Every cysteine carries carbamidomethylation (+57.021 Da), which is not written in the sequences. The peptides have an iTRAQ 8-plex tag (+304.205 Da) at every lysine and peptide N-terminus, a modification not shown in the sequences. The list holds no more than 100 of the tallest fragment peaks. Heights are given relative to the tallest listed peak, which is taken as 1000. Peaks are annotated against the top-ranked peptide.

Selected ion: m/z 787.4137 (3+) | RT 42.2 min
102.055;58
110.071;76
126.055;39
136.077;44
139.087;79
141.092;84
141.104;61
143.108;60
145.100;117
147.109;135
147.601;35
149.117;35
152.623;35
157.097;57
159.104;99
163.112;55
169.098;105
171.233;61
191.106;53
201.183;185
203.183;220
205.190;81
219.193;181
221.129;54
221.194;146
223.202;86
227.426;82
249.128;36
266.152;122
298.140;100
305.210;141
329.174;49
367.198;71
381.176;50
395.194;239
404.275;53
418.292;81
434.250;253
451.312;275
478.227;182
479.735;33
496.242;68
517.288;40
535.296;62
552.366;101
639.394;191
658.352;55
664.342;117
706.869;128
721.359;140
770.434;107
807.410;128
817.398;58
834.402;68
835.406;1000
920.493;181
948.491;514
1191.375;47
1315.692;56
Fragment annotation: Imm-E (102.055), internal-PA (169.098), internal-PAE (298.140), cleaved tag (305.210), b1+ (434.250), y1+ (451.312), b2-H2O+ (517.288), b2+ (535.296), y2+ (552.366), y3+ (639.394), y9++ (658.352), b3+ (664.342), y10++ (706.869), b4+ (721.359), y4+ (770.434), a5+ (807.410), b5-H2O+ (817.398), b5+ (835.406), a6+ (920.493), b6+ (948.491), y9+ (1315.692)
Peptide call: ETEGNIPPAETFMSTK - 0.99
Modifications: only the fixed ones | Intensity explained: 54% | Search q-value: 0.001 | Neutral mass: 2359.219 Da | Residues the ladder does not order: P8-F12

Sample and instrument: Sample source (organism): Capra hircus. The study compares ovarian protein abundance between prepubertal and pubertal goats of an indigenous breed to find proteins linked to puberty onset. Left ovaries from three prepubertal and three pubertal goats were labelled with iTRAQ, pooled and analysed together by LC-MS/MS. Recorded for this sample: strain: Anhui white goat; material: ovary; itraq mix: prepubertal and pubertal ovaries. The proteins were cleaved with trypsin. The experiment used Q Exactive HF as its mass spectrometer.